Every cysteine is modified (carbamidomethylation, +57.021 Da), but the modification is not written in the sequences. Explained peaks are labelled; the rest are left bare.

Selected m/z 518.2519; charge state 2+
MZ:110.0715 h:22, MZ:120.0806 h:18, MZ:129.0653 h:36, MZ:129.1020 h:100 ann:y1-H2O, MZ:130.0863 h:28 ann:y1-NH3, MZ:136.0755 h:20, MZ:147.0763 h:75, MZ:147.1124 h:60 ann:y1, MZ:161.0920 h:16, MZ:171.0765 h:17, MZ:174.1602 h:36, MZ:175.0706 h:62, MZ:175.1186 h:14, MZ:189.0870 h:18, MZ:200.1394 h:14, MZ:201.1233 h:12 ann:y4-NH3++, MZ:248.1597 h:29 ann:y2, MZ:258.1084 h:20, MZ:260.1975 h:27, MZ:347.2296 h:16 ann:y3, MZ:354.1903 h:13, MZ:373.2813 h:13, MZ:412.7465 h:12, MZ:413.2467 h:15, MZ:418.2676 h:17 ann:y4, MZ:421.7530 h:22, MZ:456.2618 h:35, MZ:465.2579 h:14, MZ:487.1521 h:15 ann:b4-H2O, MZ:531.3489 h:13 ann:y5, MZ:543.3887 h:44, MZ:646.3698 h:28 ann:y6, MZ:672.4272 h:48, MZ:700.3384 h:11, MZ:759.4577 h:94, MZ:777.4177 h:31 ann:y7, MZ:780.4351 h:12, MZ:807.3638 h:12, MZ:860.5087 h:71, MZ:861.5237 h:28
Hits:
  EEMDLAVTK (firm, 99%)
Matched intensity: 29%
Cleavages seen: 7 of 8
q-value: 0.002
Precursor neutral mass: 1034.489 Da
Stretches of unproven order: none
Probable second peptide in the scan: SSTSEGLLLK [z=2] - 175.0706 b2 | 260.1975 y2 | 373.2813 y3 | 543.3887 y5 | 672.4272 y6 | 759.4577 y7 | 860.5087 y8

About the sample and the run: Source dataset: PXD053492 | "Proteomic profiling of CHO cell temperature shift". The sample was prepared from Cricetulus griseus. Sample conditions: strain: CHO-K1 (monoclonal antibody producing); material: cells; medium: SFM-II; treatment: temperature shift to 31 °C. Digestion was done with trypsin. MS instrument: Orbitrap Eclipse | fragmentation: HCD.